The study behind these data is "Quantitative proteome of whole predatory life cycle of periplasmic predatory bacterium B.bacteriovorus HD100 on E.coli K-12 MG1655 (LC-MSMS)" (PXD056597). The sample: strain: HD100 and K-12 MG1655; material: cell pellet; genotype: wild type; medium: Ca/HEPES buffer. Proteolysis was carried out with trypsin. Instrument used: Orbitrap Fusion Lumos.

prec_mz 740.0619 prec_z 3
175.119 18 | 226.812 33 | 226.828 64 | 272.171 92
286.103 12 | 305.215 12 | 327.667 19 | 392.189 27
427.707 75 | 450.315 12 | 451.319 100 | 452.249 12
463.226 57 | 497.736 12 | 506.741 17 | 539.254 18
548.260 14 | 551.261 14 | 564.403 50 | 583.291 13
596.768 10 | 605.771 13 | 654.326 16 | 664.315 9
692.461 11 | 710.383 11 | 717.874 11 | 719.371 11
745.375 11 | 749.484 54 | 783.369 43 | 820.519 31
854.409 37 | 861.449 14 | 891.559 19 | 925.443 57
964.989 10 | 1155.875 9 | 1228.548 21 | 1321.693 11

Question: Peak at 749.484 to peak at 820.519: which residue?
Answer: They sit 71.035 apart, and that matches alanine (A) (residue mass 71.037).

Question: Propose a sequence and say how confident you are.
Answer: [TMTpro]-M[Oxidation]MAEAASTDVAAGQIK[TMTpro], strong, 95%

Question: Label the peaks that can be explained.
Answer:
451.319,y1+
925.443,b6+
749.484,y4+
564.403,y2+
783.369,b4+
854.409,b5+
820.519,y5+
1228.548,b9+
891.559,y6+
654.326,b3+
861.449,b6-CH4SO+
583.291,b2+
452.249,b1+
305.215,tag ion
719.371,b4-CH4SO+
692.461,y3+